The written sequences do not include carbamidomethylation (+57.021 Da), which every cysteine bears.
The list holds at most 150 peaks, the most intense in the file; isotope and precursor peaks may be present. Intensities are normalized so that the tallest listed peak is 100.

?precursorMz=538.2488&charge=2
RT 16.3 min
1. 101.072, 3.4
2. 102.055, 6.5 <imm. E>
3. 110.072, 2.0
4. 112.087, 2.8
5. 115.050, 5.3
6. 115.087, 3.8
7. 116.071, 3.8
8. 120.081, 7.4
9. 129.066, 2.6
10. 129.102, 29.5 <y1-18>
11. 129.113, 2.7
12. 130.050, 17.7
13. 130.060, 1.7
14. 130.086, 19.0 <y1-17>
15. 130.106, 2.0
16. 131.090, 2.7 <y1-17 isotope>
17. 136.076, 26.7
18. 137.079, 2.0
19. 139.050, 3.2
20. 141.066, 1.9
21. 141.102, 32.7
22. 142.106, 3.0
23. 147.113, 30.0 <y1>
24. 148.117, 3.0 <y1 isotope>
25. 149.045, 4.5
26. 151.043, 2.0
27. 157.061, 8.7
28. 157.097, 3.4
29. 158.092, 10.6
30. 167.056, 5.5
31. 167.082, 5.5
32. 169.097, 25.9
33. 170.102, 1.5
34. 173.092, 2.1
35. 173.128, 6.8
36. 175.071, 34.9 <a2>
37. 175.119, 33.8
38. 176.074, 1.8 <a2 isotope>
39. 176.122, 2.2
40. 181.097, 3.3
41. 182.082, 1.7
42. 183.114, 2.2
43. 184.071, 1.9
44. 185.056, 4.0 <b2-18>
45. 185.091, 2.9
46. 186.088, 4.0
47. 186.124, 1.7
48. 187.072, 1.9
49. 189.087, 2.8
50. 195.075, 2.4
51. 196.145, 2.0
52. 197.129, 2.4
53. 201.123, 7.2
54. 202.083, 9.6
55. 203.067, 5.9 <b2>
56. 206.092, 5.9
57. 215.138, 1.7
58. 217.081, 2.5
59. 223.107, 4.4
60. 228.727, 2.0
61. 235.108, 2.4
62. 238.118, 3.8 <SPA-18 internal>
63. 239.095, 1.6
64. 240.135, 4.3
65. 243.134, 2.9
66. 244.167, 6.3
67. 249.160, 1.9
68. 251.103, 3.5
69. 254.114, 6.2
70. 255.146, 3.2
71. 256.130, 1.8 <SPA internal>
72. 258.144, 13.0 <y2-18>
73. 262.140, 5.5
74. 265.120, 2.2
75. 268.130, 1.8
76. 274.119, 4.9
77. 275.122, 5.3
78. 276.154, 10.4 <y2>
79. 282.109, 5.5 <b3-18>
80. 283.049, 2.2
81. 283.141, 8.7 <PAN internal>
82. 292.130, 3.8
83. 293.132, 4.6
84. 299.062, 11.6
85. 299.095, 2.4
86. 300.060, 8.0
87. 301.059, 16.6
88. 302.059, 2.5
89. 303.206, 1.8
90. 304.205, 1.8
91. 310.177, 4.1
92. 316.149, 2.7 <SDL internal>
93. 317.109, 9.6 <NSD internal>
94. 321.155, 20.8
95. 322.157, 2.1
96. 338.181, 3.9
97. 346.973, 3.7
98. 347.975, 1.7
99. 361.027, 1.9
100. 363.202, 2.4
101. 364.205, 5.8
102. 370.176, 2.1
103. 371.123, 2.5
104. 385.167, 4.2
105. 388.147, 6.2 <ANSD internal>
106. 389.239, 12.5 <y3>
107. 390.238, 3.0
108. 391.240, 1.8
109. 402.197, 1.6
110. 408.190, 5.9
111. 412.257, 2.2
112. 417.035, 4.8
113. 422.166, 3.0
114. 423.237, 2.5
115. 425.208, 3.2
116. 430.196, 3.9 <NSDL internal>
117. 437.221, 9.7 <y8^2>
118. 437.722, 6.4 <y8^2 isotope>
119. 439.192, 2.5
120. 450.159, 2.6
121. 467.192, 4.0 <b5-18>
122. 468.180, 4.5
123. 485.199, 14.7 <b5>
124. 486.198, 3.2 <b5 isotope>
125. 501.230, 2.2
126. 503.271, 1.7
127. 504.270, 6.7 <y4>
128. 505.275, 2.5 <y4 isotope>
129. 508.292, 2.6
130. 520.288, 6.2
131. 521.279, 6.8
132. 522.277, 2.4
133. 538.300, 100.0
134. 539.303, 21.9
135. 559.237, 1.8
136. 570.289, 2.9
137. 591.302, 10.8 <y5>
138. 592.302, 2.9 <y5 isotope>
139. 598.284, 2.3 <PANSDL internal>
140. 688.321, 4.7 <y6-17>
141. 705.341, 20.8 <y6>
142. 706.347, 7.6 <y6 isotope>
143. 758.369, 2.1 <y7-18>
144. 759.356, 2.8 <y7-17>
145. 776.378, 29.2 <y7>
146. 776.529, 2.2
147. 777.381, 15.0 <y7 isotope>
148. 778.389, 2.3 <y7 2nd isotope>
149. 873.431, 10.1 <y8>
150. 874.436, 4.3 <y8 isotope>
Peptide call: DSPANSDLEK
How sure: 99%
Could also be: none
Chemical formula: C43H70N12O20 | Monoisotopic mass: 1074.4829 Da | Matched intensity: 37% | Bonds covered: 8 of 9 | Stretches of unproven order: D1-S2

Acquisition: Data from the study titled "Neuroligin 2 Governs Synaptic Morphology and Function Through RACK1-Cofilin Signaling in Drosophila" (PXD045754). This one is from Drosophila melanogaster. Experimental condition: extract: affinity pull-down. The peptides result from digestion with trypsin. Instrument: Q Exactive; fragmentation: HCD.